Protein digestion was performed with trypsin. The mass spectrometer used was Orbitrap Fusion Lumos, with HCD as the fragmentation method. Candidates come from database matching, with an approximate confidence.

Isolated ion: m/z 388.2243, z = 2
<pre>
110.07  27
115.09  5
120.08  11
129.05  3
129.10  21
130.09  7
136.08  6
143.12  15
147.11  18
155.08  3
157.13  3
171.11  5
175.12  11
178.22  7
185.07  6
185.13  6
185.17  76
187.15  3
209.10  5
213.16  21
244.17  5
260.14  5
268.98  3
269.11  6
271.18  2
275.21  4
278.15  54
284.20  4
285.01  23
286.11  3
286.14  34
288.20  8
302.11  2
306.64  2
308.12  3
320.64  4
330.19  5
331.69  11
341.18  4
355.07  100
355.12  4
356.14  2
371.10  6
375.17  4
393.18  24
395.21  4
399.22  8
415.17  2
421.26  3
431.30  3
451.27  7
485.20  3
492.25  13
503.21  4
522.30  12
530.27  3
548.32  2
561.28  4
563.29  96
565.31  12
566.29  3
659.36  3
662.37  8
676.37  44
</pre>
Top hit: VLAVDMK - secure
PTMs: none
Precursor mass error: +4.0 ppm
Cleavages seen: 6 of 6
Observed mass: 774.434 Da
Ions assigned:
<pre>
110.07  27 (unassigned)
115.09  5 (unassigned)
120.08  11 (unassigned)
129.05  3 (unassigned)
129.10  21 (y(1)-H2O)
130.09  7 (y(1)-NH3)
136.08  6 (unassigned)
143.12  15 (AV-CO internal)
147.11  18 (y(1))
155.08  3 (unassigned)
157.13  3 (LA-CO internal)
171.11  5 (AV internal)
175.12  11 (unassigned)
178.22  7 (unassigned)
185.07  6 (unassigned)
185.13  6 (LA internal)
185.17  76 (a(2))
187.15  3 (unassigned)
209.10  5 (unassigned)
213.16  21 (b(2))
244.17  5 (unassigned)
260.14  5 (y(2)-H2O)
268.98  3 (unassigned)
269.11  6 (unassigned)
271.18  2 (unassigned)
275.21  4 (unassigned)
278.15  54 (y(2))
284.20  4 (b(3))
285.01  23 (unassigned)
286.11  3 (unassigned)
286.14  34 (AVD internal)
288.20  8 (unassigned)
302.11  2 (unassigned)
306.64  2 (unassigned)
308.12  3 (unassigned)
320.64  4 (unassigned)
330.19  5 (unassigned)
331.69  11 (unassigned)
341.18  4 (unassigned)
355.07  100 (unassigned)
355.12  4 (unassigned)
356.14  2 (unassigned)
371.10  6 (unassigned)
375.17  4 (y(3)-H2O)
393.18  24 (y(3))
395.21  4 (unassigned)
399.22  8 (LAVD internal)
415.17  2 (unassigned)
421.26  3 (unassigned)
431.30  3 (unassigned)
451.27  7 (unassigned)
485.20  3 (unassigned)
492.25  13 (y(4))
503.21  4 (unassigned)
522.30  12 (unassigned)
530.27  3 (unassigned)
548.32  2 (unassigned)
561.28  4 (unassigned)
563.29  96 (y(5))
565.31  12 (unassigned)
566.29  3 (unassigned)
659.36  3 (unassigned)
662.37  8 (unassigned)
676.37  44 (y(6))
</pre>